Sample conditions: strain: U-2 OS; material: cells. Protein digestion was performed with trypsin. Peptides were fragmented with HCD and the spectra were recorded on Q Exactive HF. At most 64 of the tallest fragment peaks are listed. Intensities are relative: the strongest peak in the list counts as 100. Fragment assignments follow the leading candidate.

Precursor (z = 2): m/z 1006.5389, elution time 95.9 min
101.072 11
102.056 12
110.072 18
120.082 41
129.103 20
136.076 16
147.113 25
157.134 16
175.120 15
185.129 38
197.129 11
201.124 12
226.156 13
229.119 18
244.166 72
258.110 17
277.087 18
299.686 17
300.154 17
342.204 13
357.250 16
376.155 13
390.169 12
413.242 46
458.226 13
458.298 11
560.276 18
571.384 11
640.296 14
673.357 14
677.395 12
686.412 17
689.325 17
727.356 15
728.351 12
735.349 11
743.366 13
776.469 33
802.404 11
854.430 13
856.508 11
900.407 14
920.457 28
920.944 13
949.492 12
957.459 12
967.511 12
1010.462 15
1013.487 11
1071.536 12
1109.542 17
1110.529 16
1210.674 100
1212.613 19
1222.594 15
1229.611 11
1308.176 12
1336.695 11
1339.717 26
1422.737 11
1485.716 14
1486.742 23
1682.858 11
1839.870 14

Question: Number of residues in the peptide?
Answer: Residues: 18.

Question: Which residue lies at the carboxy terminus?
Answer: K, that is, lysine.

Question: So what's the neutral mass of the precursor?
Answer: Subtract 1.00728 from the m/z and multiply the result by 2: 2011.063 Da.

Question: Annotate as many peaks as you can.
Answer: 147.113 -> y1, 244.166 -> y2, 357.250 -> y3, 458.298 -> y4, 571.384 -> y5, 686.412 -> y6, 856.508 -> y8, 1210.674 -> y11, 1339.717 -> y12, 1486.742 -> y13, 185.129 -> b2, 413.242 -> b4, 673.357 -> b6, 802.404 -> b7, 129.103 -> y1-H2O, 226.156 -> y2-H2O, 157.134 -> a2, 300.154 -> internal-ALD, 342.204 -> internal-LDL, 376.155 -> internal-DLM[Oxidation], 390.169 -> internal-LM[Oxidation]E, 640.296 -> internal-PEQAVD, 101.072 -> Imm-Q, 102.056 -> Imm-E

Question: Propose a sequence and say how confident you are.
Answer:
1. LALDLM[Oxidation]EPEQAVDLTLPK - 99%